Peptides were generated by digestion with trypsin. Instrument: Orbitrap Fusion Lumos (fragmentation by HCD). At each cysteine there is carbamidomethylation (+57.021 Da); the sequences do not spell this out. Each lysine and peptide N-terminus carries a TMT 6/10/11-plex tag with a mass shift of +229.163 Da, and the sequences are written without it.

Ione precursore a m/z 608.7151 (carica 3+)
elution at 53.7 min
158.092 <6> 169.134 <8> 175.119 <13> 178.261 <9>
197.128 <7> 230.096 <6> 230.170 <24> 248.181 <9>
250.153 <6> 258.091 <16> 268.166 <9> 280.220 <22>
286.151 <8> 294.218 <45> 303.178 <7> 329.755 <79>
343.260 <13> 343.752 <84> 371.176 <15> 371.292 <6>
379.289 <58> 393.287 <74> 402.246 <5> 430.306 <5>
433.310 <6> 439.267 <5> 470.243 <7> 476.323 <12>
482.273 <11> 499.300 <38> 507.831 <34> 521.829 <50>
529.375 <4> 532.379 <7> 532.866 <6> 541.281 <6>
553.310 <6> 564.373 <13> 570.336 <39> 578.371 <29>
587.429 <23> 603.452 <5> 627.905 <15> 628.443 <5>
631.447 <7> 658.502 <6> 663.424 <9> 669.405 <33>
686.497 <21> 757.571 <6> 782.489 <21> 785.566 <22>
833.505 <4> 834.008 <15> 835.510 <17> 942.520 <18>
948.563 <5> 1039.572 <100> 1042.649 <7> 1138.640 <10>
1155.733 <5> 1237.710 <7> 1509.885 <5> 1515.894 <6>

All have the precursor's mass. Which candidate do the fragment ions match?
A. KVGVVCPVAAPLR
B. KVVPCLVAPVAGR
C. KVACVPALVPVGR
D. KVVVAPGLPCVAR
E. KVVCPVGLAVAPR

B - KVVPCLVAPVAGR. Matches among the b and y ions: 7 for A, 24 for B, 7 for C, 10 for D and 13 for E.

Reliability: 99%
Fragment ions: y1-NH3 at 158.092, internal-VP-CO at 169.134, y1 at 175.119, internal-VP at 197.128, internal-PC-CO at 230.096, intact tag at 230.170, y5^2 at 250.153, internal-PC at 258.091, internal-VAP at 268.166, y3-NH3 at 286.151, b1^2 at 294.218, y3 at 303.178, b2^2 at 343.752, internal-PCL at 371.176, b3^2 at 393.287, y4 at 402.246, internal-VPCL at 470.243, y5-NH3 at 482.273, y5 at 499.300, b5^2 at 521.829, internal-PCLVA at 541.281, y6-NH3 at 553.310, y6 at 570.336, b6^2 at 578.371, b1 at 587.429, b7^2 at 627.905, a2 at 658.502, b8^2 at 663.424, y7 at 669.405, b2 at 686.497, a3 at 757.571, y8 at 782.489, b3 at 785.566, y9 at 942.520, y10 at 1039.572, b5 at 1042.649, y11 at 1138.640, b6 at 1155.733, y12 at 1237.710